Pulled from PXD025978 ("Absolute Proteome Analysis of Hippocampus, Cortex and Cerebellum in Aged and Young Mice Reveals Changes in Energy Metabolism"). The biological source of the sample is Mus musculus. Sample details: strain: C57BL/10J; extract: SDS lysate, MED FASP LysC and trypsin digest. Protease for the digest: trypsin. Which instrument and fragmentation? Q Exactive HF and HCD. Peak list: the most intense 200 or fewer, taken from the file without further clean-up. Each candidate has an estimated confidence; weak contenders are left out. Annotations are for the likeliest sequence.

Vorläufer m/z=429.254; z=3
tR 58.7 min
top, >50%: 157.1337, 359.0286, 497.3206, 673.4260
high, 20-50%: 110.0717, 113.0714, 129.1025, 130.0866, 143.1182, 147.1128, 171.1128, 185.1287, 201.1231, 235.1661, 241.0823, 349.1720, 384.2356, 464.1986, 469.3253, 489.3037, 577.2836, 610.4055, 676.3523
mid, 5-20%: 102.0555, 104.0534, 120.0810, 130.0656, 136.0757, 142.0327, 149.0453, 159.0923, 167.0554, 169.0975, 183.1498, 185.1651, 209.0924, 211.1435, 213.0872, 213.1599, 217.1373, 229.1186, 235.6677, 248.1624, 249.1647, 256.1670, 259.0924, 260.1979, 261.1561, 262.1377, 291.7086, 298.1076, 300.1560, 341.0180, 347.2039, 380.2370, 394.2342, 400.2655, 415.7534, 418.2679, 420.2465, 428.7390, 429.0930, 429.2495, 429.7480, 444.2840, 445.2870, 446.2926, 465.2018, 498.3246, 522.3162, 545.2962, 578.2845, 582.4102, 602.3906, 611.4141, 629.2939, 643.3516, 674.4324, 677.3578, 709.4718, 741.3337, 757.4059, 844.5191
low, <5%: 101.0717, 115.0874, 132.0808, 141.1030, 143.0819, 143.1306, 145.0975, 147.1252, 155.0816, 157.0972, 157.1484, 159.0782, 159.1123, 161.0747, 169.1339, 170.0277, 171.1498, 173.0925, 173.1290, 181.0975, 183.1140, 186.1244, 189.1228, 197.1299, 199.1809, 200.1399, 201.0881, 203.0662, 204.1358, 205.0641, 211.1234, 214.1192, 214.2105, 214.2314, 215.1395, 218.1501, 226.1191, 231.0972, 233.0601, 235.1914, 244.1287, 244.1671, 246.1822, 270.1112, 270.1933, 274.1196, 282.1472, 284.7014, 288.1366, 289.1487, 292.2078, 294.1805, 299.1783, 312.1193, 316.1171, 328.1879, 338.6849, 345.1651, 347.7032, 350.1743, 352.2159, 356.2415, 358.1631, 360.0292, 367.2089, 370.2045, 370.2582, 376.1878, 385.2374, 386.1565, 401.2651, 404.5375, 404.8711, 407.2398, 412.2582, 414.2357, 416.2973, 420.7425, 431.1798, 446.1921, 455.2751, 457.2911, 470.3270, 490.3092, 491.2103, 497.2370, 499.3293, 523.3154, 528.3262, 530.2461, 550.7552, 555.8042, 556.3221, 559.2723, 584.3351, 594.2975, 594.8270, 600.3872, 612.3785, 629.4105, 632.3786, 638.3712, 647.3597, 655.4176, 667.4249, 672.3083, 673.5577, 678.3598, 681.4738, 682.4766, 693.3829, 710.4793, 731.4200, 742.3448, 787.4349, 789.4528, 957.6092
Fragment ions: y1-H2O at 129.1025, y1-NH3 at 130.0866, y1 at 147.1128, y2-H2O at 244.1287, b4++ at 249.1647, y2 at 262.1377, b2 at 270.1933, y5++ at 289.1487, int(VLD) at 328.1879, y3 at 349.1720, y3 iso1 at 350.1743, a3 at 356.2415, b3-NH3 at 367.2089, b3 at 384.2356, b3 iso1 at 385.2374, int(LDSD) at 431.1798, y4-H2O at 446.1921, y4 at 464.1986, y4 iso1 at 465.2018, a4 at 469.3253, a4 iso1 at 470.3270, b4 at 497.3206, b4 iso1 at 498.3246, b4 iso2 at 499.3293, y5-H2O at 559.2723, y5 at 577.2836, y5 iso1 at 578.2845, a5 at 582.4102, b5 at 610.4055, b5 iso1 at 611.4141, y6 at 676.3523, y6 iso1 at 677.3578, y6 iso2 at 678.3598, a6 at 681.4738, a6 iso1 at 682.4766, b6 at 709.4718, b6 iso1 at 710.4793
Proposed peptide: LRNIIVLDSDK, near certain
PTMs: none | Theoretical neutral mass: 1284.7402 Da | Explained intensity: 30% | Protein: Intermembrane lipid transfer protein VPS13A (Vps13a, Q5H8C4) | Position in protein: 1093-1103 | Taxon: Mus musculus | Order taken from the database: L1-R2